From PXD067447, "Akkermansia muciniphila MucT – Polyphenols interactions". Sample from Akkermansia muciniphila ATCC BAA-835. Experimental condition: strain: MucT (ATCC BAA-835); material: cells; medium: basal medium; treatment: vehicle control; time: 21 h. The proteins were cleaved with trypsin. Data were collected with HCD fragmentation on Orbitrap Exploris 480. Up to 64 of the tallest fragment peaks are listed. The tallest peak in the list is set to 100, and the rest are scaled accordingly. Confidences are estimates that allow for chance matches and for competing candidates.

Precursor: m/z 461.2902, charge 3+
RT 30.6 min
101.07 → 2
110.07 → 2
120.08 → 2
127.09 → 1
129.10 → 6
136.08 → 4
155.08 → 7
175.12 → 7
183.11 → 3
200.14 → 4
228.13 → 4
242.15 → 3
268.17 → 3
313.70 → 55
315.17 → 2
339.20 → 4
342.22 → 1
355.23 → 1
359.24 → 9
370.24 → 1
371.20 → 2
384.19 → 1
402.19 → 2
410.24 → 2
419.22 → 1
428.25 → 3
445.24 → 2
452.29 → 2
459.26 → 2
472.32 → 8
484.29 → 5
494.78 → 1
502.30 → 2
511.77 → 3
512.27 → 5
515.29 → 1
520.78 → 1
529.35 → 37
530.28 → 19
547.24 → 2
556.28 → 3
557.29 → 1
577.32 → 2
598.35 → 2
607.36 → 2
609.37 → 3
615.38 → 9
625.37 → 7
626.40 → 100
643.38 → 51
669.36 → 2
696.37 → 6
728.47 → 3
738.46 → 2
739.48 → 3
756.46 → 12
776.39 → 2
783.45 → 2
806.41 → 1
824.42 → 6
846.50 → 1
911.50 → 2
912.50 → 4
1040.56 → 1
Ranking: {"KSSVGALLPGIAIR": 0.99}
Modifications: none
Chemical formula: C62H112N18O17
Theoretical neutral mass: 1380.8453 Da
Precursor mass error: +2.5 ppm
Share of listed intensity explained: 74%
From protein: AMP-dependent synthetase and ligase (Amuc_1720, B2UMI2)
Residues: 524-537
Order not shown by the fragments: K1-G5, A6-L7, A12-I13
Matched peaks: 127.09 -> int. PG-CO, 155.08 -> int. PG, 175.12 -> y1, 228.13 -> int. VGA, 242.15 -> int. GAL, 268.17 -> int. LPG, 313.70 -> y6 2+, 315.17 -> int. SVGA, 339.20 -> int. PGIA, 342.22 -> y3-NH3, 355.23 -> int. GALL, 359.24 -> y3, 370.24 -> y7 2+, 459.26 -> b5, 472.32 -> y4, 529.35 -> y5, 609.37 -> y6-NH3, 615.38 -> a7, 625.37 -> b7-H2O, 626.40 -> y6, 643.38 -> b7, 728.47 -> a8, 738.46 -> b8-H2O, 739.48 -> y7, 756.46 -> b8